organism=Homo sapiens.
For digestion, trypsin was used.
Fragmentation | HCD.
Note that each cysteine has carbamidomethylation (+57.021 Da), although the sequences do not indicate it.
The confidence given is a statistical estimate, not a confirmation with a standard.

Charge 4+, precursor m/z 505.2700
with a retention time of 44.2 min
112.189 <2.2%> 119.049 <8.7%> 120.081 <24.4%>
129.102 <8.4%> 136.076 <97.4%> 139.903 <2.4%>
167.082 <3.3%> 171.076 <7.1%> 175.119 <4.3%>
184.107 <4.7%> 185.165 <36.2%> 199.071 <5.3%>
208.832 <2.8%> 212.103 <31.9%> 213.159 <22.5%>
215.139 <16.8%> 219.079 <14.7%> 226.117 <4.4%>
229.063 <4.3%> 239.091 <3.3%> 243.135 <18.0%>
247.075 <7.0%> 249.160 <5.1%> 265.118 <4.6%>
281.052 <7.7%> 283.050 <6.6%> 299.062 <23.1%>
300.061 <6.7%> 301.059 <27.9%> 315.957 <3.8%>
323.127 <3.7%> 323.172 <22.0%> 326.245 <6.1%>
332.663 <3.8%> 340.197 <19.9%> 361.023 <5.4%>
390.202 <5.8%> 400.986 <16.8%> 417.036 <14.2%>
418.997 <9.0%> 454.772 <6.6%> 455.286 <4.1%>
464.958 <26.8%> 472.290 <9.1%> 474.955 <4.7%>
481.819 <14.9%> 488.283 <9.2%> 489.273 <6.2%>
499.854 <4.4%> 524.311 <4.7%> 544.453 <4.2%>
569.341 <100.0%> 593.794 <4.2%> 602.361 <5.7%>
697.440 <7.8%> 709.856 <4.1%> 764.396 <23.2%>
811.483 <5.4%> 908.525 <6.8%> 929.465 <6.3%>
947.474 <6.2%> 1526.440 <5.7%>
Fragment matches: 120.081 imm F, 136.076 imm Y, 175.119 y1, 184.107 PN-CO internal, 185.165 a2, 212.103 PN internal, 213.159 b2, 215.139 IE-CO internal, 243.135 IE internal, 326.245 b3, 340.197 PNK internal, 390.202 IEF internal, 454.772 y8++, 455.286 b4, 472.290 y4, 489.273 VIEF internal, 569.341 y5, 602.361 b5, 697.440 y6, 811.483 y7, 908.525 y8, 929.465 b8-H2O, 947.474 b8
ID: LVIEFSEEYPNKPPTVR (secure, 99%)
Modified residues: none | Chemical formula: C93H144N22O28 | Theoretical neutral mass: 2017.0520 Da | Error: -0.6 ppm | Bond coverage: 11 of 16 | Neutral mass: 2017.051 Da | Order taken from the database: L1-V2, S6-E8, P14-V16